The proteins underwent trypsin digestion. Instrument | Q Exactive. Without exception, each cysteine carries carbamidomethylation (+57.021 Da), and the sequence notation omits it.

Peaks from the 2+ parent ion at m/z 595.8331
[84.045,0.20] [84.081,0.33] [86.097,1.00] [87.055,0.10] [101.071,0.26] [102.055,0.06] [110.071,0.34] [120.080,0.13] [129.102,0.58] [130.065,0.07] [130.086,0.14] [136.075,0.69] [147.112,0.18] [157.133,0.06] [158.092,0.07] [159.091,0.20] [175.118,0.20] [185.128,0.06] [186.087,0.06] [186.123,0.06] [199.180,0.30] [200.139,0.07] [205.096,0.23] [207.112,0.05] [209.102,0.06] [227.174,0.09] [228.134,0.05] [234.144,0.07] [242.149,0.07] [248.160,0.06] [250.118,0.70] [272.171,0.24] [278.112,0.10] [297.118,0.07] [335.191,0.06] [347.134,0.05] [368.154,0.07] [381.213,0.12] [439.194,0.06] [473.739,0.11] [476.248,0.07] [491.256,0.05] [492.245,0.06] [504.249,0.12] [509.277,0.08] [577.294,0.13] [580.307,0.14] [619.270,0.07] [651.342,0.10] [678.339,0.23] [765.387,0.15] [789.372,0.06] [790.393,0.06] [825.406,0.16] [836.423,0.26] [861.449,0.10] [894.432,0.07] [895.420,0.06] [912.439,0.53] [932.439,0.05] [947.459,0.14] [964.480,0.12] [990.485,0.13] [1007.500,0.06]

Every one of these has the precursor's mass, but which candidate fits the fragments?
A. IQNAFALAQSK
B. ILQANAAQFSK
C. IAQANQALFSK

Option B. Matched b and y fragment ions: 3 for A, 9 for B and 4 for C.

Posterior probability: 90%
Fragment assignments: y1 at 147.112; y2 at 234.144; y3 at 381.213; y5 at 580.307; y6 at 651.342; y7 at 765.387; y8 at 836.423; y9 at 964.480; b2 at 227.174; y1-H2O at 129.102; y1-NH3 at 130.086; y4-H2O at 491.256; y4-NH3 at 492.245; y9-NH3 at 947.459; y9-H2O²⁺ at 473.739; a2 at 199.180; immonium Q-NH3 at 84.045; immonium K-NH3 at 84.081; immonium L/I at 86.097; immonium N at 87.055; immonium Q at 101.071; immonium F at 120.080